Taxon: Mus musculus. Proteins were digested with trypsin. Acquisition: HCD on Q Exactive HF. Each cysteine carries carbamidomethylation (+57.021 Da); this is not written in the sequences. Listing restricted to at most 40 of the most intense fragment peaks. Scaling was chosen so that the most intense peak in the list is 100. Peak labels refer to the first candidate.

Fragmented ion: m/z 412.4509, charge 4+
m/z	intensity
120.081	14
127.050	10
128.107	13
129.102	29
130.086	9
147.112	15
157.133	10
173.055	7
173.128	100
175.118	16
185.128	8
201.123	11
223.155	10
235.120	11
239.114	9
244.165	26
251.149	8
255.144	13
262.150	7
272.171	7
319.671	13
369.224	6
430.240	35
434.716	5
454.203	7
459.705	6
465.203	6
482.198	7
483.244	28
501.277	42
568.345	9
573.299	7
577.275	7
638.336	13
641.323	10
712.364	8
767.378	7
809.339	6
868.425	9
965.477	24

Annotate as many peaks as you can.
- int(GD), 173.055
- a2, 173.128
- y1, 175.118
- b2, 201.123
- int(HP), 235.120
- int(TH), 239.114
- y2-NH3, 255.144
- y2, 272.171
- y6^2+, 319.671
- y4, 430.240
- y8^2+, 434.716
- y9^2+, 483.244
- y5, 501.277
- y6, 638.336
- y7, 767.378
- y8, 868.425
- y9, 965.477

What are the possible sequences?
TVGDATHPTEHASAPR
Reliability: very high
Close rivals: nothing close

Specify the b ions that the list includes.
b2.

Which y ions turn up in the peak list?
y1, y2, y4, y5, y6, y7, y8 and y9.

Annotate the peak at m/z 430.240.
The ion y4 gives the peak at m/z 430.240; it corresponds to the last 4 residues (SAPR), charge 1+.

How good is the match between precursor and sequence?
From the calculated m/z, 412.4525, an error of -3.9 ppm follows.